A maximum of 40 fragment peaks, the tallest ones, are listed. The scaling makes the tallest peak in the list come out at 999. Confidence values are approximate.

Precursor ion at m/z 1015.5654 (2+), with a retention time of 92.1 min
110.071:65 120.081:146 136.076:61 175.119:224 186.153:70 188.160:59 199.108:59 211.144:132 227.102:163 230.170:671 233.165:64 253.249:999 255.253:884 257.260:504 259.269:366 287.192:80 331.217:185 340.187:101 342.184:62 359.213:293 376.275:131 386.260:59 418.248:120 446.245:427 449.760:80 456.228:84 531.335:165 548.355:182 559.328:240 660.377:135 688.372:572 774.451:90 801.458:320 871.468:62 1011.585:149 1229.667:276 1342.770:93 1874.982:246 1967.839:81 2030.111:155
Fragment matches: 175.119 -> y1 +R, 548.355 -> y4 +LFL, 774.451 -> y6 +PE, 1229.667 -> y10, 359.213 -> b1 +[TMT6plex]-E, 446.245 -> b2 +S, 559.328 -> b3 +I, 688.372 -> b4 +E, 801.458 -> b5 +L, 1011.585 -> b7 +PL, 660.377 -> y5-NH3, 871.468 -> y7-NH3, 331.217 -> a1, 418.248 -> a2, 531.335 -> a3, 2030.111 -> prec, 199.108 -> internal PE-CO, 211.144 -> internal LP, 227.102 -> internal PE, 340.187 -> internal ELP, 342.184 -> internal PLM, 456.228 -> internal PLMN, 120.081 -> imm. F, 230.170 -> tag ion
Top hit: [TMT6plex]-ESIELPLMNPELFLR
How sure: 0.99
Elemental formula: C90[13C]4H153N20[15N]O26S; Precursor mass error: +2.0 ppm; Bond coverage: 9 of 14; Measured neutral mass: 2029.116 Da; Order not fixed by the main ion series: P6-L7, M8-N9, P10-E11, L12-L14

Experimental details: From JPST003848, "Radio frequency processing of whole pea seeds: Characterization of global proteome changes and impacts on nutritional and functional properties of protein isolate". Sample from Lathyrus oleraceus subsp. oleraceus. Recorded for this sample: material: seed protein isolate. Digestion: trypsin. For these measurements the instrument was Q Exactive.